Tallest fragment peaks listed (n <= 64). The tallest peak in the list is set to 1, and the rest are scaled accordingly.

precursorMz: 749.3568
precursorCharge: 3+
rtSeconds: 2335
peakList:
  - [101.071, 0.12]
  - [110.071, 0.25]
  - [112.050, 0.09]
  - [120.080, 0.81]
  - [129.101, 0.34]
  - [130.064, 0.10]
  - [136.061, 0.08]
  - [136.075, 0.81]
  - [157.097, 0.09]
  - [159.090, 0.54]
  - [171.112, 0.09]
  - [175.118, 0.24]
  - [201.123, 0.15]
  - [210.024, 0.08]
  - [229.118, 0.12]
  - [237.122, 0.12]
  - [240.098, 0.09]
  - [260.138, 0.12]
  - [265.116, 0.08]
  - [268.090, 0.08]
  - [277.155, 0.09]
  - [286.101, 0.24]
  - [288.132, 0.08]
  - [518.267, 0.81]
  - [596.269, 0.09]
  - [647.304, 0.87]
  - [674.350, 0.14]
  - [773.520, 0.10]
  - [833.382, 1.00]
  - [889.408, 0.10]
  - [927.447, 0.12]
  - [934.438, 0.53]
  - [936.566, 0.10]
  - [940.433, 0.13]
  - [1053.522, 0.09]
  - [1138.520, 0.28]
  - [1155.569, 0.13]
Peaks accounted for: 101.071 imm Q; 120.080 imm F; 129.101 internal-GV-28; 157.097 internal-GV; 159.090 imm W; 171.112 b2; 175.118 y1; 201.123 internal-VE-28; 229.118 internal-VE; 260.138 internal-TW-28; 288.132 internal-TW; 518.267 y4; 647.304 y5; 674.350 b6; 833.382 y6; 934.438 y7; 1138.520 y9
Rank 1: LGVEFQVM(ox)STGFTWETQNR (prob. 90%)
Modified residues: oxidation on M8
Chemical formula: C99H148N26O32S
Calculated mass: 2245.0474 Da
Bond coverage: 8 of 18
Protein's organism: Vibrio cholerae
Order not fixed by the main ion series: L1-G2, V3-Q6, V7-T10, G11-F12, T16-N18

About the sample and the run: Derived from Vibrio cholerae O1 biovar El Tor str. N16961. Experimental condition: material: cell lysate immunoprecipitate; genotype: wild type with empty vector control; treatment: anti-FLAG pull-down; medium: LB; time: mid-log phase. Proteins were digested with trypsin. Fragment spectra were generated by HCD and measured on Q Exactive Plus.